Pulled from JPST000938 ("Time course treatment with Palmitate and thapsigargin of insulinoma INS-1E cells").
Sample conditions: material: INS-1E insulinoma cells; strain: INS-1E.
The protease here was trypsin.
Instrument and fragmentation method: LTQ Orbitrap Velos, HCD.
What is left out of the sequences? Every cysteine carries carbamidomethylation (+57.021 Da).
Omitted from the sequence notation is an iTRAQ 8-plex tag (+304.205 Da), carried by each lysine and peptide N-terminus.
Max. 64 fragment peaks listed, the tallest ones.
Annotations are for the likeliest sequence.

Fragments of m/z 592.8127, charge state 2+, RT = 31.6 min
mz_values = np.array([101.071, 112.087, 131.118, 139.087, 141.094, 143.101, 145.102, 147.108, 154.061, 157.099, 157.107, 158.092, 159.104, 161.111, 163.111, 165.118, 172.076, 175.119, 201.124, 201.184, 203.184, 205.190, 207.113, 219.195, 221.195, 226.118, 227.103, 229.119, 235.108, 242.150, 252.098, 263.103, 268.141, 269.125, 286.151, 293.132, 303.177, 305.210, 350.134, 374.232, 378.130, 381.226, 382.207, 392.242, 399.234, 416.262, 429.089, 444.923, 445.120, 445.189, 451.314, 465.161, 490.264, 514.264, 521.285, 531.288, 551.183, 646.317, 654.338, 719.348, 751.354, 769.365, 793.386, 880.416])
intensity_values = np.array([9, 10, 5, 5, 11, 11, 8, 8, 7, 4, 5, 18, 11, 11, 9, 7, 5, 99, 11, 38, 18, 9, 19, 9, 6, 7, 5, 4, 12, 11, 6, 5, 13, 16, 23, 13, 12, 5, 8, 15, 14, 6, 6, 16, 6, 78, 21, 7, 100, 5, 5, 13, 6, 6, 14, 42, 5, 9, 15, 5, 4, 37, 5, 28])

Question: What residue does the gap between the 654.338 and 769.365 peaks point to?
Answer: The residue matching the gap of 115.027 is aspartate (D), residue mass 115.027.

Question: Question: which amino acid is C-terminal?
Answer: Arginine, i.e. R.

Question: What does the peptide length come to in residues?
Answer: It has 7 residues.

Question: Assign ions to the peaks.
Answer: y1 175.119, y2 303.177, y3 416.262, y4 531.288, y5 646.317, y6 793.386, b1 392.242, b3 654.338, b4 769.365, y1-18 157.107, y1-17 158.092, y2-17 286.151, y3-17 399.234, y4-17 514.264, b4-18 751.354, int DL-28 201.124, int DL 229.119, int FD-28 235.108, int LQ 242.150, int FD 263.103, int FDD 378.130, Imm-Q 101.071, Imm-R-17 112.087, whole tag 305.210

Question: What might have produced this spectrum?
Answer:
1. SFDDLQR, high

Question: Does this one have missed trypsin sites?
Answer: No.

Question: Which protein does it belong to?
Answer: Platelet-derived growth factor subunit B (Pdgfb, Q05028, Rattus norvegicus), residues 32 to 38; number of other genes with the same peptide: 1.